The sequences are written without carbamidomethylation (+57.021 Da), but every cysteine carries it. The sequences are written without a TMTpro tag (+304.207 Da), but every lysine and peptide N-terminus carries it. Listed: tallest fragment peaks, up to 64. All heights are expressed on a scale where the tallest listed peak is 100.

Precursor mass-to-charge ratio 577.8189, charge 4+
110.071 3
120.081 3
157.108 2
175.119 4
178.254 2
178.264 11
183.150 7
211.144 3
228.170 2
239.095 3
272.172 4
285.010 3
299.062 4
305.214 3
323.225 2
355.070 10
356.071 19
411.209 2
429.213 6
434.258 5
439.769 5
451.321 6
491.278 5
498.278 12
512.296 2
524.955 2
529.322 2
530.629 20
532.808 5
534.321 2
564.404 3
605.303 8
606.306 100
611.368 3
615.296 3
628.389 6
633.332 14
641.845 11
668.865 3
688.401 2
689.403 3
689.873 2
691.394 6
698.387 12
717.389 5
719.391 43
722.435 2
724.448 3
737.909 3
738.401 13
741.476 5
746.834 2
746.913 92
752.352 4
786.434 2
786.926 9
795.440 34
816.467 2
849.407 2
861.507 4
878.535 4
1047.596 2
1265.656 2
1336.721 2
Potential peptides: {"EGDLPPLW[+31.9898]WHIVTRPR": 0.90}
Elemental formula: C101[13C]7H163N27[15N]2O27 | Precursor mass error: +0.7 ppm | Intensity explained: 82% | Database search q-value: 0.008 | Source protein: NADH dehydrogenase [ubiquinone] 1 beta subcomplex subunit 9 (Ndufb9, Q9CQJ8) | Location: 160-175 | Measured neutral mass: 2307.246 Da
Peak annotations:
| m/z | ion |
|---|---|
| 110.071 | imm. H |
| 157.108 | y1-H2O |
| 175.119 | y1 |
| 183.150 | LP-CO internal |
| 211.144 | LP internal |
| 272.172 | y2 |
| 305.214 | tag ion |
| 429.213 | PLW[+31.9898] internal |
| 434.258 | b1 |
| 439.769 | y7^2 |
| 491.278 | b2 |
| 498.278 | y11^3 |
| 512.296 | y4-NH3 |
| 529.322 | y4 |
| 530.629 | y12^3 |
| 532.808 | y8^2 |
| 606.306 | b3 |
| 611.368 | y5-NH3 |
| 615.296 | PLW[+31.9898]W internal |
| 628.389 | y5 |
| 633.332 | y9-NH3^2 |
| 641.845 | y9^2 |
| 689.873 | y10-NH3^2 |
| 691.394 | a4 |
| 698.387 | y10^2 |
| 719.391 | b4 |
| 724.448 | y6-NH3 |
| 737.909 | y11-H2O^2 |
| 738.401 | y11-NH3^2 |
| 741.476 | y6 |
| 746.913 | y11^2 |
| 752.352 | PLW[+31.9898]WH internal |
| 786.434 | y12-H2O^2 |
| 786.926 | y12-NH3^2 |
| 795.440 | y12^2 |
| 849.407 | PPLW[+31.9898]WH internal |
| 861.507 | y7-NH3 |
| 878.535 | y7 |
| 1047.596 | y8-NH3 |
| 1265.656 | y9-NH3 |

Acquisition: The material is from Mus musculus. Sample details: material: heart. Digestion of the proteins employed trypsin. Spectra were acquired by HCD fragmentation; the instrument was Orbitrap Fusion Lumos.